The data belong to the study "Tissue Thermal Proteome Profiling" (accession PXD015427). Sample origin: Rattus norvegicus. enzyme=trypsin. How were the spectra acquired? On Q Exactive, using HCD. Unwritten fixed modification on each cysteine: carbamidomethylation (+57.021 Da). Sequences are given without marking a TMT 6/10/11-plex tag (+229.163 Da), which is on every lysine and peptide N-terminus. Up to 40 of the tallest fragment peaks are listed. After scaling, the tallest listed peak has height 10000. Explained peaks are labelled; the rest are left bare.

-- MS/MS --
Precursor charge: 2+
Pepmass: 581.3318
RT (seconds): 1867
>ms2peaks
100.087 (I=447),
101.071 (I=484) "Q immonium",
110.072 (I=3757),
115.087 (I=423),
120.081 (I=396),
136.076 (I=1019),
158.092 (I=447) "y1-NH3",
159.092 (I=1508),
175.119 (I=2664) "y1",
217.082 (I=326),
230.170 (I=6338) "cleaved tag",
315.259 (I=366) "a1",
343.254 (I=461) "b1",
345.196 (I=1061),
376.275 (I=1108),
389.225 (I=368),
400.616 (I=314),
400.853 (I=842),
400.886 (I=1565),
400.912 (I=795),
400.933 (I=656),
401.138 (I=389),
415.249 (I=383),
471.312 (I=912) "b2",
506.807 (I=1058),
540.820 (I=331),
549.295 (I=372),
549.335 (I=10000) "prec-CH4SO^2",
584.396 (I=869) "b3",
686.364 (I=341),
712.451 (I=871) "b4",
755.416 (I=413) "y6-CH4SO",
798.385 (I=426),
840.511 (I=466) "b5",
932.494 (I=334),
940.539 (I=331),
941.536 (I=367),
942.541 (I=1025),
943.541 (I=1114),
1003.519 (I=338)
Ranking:
1. LQLQQM[Oxidation]R, high
Cleavages seen: 6 of 6; Observed mass: 1160.649 Da; Residues whose order the peaks leave open: none